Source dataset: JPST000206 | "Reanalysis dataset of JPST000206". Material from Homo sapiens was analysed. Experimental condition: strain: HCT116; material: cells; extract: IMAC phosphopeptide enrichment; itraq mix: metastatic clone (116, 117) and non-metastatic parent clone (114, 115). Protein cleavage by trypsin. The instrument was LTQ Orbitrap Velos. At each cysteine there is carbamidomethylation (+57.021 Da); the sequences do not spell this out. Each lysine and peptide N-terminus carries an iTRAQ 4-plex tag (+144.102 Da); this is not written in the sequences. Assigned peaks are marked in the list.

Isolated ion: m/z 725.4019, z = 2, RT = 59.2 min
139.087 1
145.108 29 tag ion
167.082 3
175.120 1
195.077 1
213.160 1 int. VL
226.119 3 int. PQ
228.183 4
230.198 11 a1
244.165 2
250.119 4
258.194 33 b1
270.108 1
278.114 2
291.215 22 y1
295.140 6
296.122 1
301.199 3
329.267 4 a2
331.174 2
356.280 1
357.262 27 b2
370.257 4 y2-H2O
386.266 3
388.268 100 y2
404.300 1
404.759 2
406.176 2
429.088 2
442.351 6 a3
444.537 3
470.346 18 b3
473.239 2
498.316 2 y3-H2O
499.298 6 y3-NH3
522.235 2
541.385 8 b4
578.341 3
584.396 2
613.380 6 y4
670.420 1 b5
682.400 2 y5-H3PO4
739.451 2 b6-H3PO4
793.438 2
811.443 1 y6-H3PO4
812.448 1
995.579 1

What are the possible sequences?
LVLAES[+79.9663]PQPK
Conf.: very strong

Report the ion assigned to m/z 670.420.
The peak at m/z 670.420 comes from b5, that is, the first 5 residues (LVLAE), charge 1+.

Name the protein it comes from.
Protein FAM193A (FAM193A, P78312), residues 1139 to 1148.

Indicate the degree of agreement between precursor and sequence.
Using the theoretical m/z of 725.4015, one obtains an error of +0.6 ppm.

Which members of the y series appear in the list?
y1, y2 and y4.